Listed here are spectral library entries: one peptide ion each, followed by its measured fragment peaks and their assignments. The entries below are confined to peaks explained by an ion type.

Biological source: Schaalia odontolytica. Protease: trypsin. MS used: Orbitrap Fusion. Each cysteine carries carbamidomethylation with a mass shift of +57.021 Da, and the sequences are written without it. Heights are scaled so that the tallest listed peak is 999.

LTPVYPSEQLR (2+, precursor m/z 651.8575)
136.076   26 "immonium Y", 175.119   13 "y_1", 187.144   30 "a_2",
197.128   203 "b_2-H2O", 215.138   28 "b_2", 258.108   14 "int(EQ)",
294.180   22 "b_3-H2O", 360.191   103 "int(PVY)", 416.262   16 "y_3",
556.308   12 "b_5-H2O", 574.324   11 "b_5", 632.335   63 "y_5",
712.364   20 "y_6-NH3", 729.388   999 "y_6", 875.433   16 "y_7-NH3",
892.451   918 "y_7", 991.520   170 "y_8", 1088.570   697 "y_9"
Conf.: almost certain

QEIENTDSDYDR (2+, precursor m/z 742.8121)
175.119   201 "y_1", 230.113   268 "a_2", 240.098   181 "b_2-H2O",
241.081   127 "b_2-NH3", 243.133   105 "int(EI)", 258.108   320 "b_2",
353.182   144 "b_3-H2O", 354.167   138 "b_3-NH3", 357.175   124 "int(IEN)",
371.191   223 "b_3", 453.204   252 "y_3", 482.226   139 "b_4-H2O",
655.263   502 "y_5", 734.308   265 "parent-NH3 2+", 770.295   268 "y_6",
812.338   82 "b_7-H2O", 871.343   520 "y_7", 968.372   342 "y_8-NH3",
985.385   999 "y_8", 1096.424   96 "y_9-H2O", 1114.422   525 "y_9",
1227.516   906 "y_10"
Conf.: almost certain

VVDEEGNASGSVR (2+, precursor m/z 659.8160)
171.149   203 "a_2", 199.144   111 "b_2", 314.171   137 "b_3",
374.118   21 "int(DEE)", 418.241   49 "y_4", 473.187   20 "int(VDEE)",
505.272   104 "y_5", 576.310   100 "y_6", 690.354   18 "y_7",
747.374   442 "y_8", 858.403   20 "y_9-H2O", 876.417   314 "y_9",
987.447   21 "y_10-H2O", 1005.461   86 "y_10", 1102.475   73 "y_11-H2O",
1103.463   28 "y_11-NH3", 1120.485   999 "y_11", 1219.550   51 "y_12"
Conf.: almost certain

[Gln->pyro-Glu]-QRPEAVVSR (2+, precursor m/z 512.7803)
175.119   22 "y_1", 240.145   12 "a_2", 268.140   49 "b_2",
503.775   16 "parent-H2O 2+", 531.325   24 "y_5", 664.340   24 "b_6",
757.420   161 "y_7", 850.443   15 "b_8", 1024.552   999 "parent"
Conf.: almost certain

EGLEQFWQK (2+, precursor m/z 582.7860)
120.081   589 "immonium F", 129.102   247 "y_1-H2O", 130.086   154 "y_1-NH3",
147.112   244 "y_1", 159.090   133 "immonium W", 187.071   280 "b_2",
257.161   140 "y_2-H2O", 258.144   265 "y_2-NH3", 411.186   177 "b_4-H2O",
461.254   337 "y_3", 608.319   864 "y_4", 719.349   528 "y_5-NH3",
736.374   999 "y_5", 847.415   254 "y_6-H2O", 865.417   884 "y_6",
978.492   163 "y_7", 1035.533   174 "y_8"
Conf.: almost certain